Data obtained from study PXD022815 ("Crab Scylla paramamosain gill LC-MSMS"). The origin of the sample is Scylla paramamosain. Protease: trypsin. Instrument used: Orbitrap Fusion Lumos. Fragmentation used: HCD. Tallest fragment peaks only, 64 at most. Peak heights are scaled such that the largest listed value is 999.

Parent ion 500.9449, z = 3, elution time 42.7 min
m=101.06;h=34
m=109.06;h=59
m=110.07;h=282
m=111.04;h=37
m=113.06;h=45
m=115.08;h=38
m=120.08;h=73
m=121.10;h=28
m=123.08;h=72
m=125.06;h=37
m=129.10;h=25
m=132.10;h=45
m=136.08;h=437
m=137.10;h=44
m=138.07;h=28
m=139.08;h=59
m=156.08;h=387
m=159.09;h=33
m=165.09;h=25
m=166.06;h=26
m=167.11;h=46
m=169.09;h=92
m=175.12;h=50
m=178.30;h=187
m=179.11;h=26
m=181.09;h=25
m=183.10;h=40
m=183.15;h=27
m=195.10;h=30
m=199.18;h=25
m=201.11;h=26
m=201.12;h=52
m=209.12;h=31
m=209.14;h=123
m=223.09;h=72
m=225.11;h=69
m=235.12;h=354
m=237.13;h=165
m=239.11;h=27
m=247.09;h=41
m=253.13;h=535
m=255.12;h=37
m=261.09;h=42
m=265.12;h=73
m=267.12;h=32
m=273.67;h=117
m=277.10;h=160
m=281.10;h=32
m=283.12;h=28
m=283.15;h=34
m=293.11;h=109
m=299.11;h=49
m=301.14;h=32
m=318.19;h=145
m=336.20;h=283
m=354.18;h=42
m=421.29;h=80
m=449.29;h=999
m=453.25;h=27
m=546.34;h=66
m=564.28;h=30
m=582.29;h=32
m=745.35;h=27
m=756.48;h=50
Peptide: HVVLPPLYEVTPH
Reliability: 99%
Modifications: none | Formula: C72H109N17O18 | Monoisotopic mass: 1499.8136 Da | Share of listed intensity explained: 70% | Bonds covered: 10 of 12 | Observed mass: 1499.813 Da | Termini: one end was not made by the enzyme
Matched peaks: [(110.07, "imm H"), (136.08, "imm Y"), (138.07, "y1-H2O+"), (156.08, "y1+"), (201.12, "int VT"), (209.14, "a2+"), (235.12, "y2-H2O+"), (237.13, "b2+"), (253.13, "y2+"), (265.12, "int YE-CO"), (273.67, "b5++"), (293.11, "int YE"), (318.19, "b3-H2O+"), (336.20, "b3+"), (354.18, "y3+"), (421.29, "a4+"), (449.29, "b4+"), (453.25, "y4+"), (546.34, "b5+"), (564.28, "y5-H2O+"), (582.29, "y5+"), (745.35, "y6+"), (756.48, "b7+")]